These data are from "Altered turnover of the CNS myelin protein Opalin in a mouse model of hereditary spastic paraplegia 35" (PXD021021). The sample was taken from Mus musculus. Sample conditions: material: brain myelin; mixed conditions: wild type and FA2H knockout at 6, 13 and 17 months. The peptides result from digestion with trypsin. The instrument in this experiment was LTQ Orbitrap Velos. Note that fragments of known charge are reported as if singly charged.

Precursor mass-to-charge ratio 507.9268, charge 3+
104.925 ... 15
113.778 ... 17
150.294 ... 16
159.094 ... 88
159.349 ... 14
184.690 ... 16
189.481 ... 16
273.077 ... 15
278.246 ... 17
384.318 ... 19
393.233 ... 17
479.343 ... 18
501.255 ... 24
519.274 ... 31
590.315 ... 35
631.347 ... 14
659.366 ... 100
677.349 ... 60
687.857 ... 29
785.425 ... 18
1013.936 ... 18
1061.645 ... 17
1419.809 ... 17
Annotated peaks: 159.09 is Imm-W, 501.26 is y4-H2O, 519.27 is y4, 590.32 is y5, 659.37 is b4, 677.35 is y6
Top candidate: (+229.16)-AQTEWSAGTWR (0.90)
Elemental formula: C65[13C]4H101N18[15N]O20
Theoretical neutral mass: 1520.7575 Da
Mass error: +0.7 ppm
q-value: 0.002
Source protein: Secretory carrier-associated membrane protein 4 (Scamp4, Q9JKV5)
Organism: Mus musculus
Residues whose order the peaks leave open: A1-E4, G8-R11